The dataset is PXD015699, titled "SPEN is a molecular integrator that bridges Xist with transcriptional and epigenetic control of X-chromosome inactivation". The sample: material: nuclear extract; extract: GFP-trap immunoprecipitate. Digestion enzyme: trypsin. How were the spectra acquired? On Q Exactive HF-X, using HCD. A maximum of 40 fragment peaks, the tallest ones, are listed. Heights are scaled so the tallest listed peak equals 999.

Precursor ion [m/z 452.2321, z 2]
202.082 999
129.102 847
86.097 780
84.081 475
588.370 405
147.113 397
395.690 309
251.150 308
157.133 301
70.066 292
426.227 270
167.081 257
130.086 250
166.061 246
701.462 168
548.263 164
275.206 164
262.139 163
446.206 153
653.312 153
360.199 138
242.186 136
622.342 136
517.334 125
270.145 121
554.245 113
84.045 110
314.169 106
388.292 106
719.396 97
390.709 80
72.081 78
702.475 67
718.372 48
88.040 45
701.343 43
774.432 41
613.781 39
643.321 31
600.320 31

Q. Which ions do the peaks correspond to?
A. 129.10 y1-H2O, 86.10 Imm-L/I, 84.08 Imm-K-NH3, 147.11 y1, 395.69 y6^2, 251.15 b2, 130.09 y1-NH3, 262.14 y2, 653.31 y5, 554.25 y4, 84.05 Imm-E-H2O, 72.08 Imm-V, 88.04 Imm-D

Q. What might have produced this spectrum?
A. IHVYEDK
Match confidence: 98%
Other candidates: none close

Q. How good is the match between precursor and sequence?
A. The deviation from the calculated m/z of 452.2322 is -0.1 ppm.

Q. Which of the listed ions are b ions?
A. b2.